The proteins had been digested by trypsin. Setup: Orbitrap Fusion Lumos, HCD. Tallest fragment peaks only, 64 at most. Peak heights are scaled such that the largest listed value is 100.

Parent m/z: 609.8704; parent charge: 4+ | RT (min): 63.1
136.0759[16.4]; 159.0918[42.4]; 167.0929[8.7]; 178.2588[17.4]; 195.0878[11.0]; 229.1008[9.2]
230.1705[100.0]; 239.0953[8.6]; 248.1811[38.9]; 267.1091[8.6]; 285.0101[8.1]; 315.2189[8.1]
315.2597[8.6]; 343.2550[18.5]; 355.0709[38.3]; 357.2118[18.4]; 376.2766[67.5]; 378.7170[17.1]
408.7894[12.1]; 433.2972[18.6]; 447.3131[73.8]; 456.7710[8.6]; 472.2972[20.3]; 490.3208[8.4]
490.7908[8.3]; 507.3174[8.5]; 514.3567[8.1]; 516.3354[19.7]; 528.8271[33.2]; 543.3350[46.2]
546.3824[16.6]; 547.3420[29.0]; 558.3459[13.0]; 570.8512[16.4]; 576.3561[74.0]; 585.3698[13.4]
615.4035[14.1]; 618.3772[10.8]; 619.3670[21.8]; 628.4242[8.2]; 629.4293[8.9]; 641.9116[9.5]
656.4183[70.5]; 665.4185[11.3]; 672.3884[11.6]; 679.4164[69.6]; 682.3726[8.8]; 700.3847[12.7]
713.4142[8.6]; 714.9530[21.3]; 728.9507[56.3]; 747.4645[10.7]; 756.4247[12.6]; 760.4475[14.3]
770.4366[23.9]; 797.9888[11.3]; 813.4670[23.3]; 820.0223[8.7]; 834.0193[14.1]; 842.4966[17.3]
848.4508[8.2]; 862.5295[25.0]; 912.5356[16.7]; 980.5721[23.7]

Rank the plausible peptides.
(+229.16)-LEALWTGK(+229.16)VPLGHEAK(+229.16) - very strong, 99%

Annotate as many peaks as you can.
m/z 376.28: y1
m/z 447.31: y2
m/z 576.36: y3
m/z 713.41: y4
m/z 357.21: y4^2+
m/z 770.44: y5
m/z 980.57: y7
m/z 490.79: y7^2+
m/z 747.46: y10^2+
m/z 797.99: y11^2+
m/z 343.26: b1
m/z 472.30: b2
m/z 543.34: b3
m/z 656.42: b4
m/z 842.50: b5
m/z 679.42: b8^2+
m/z 728.95: b9^2+
m/z 834.02: b11^2+
m/z 862.53: b12^2+
m/z 558.35: y3-H2O
m/z 315.26: a1
m/z 628.42: a4
m/z 167.09: int GH-CO
m/z 195.09: int GH
m/z 267.11: int HE
m/z 514.36: int GK(+229.16)V
m/z 516.34: int TGK(+229.16)
m/z 615.40: int TGK(+229.16)V
m/z 159.09: immonium W
m/z 230.17: whole tag
Further peaks fit a co-eluting peptide: (+229.16)-QASPSIVIALAGNK(+229.16), 3+, precursor 609.71. Ions: y2 490.32, y3 547.34, y4 618.38, b5 700.38, b6 813.47, b7 912.54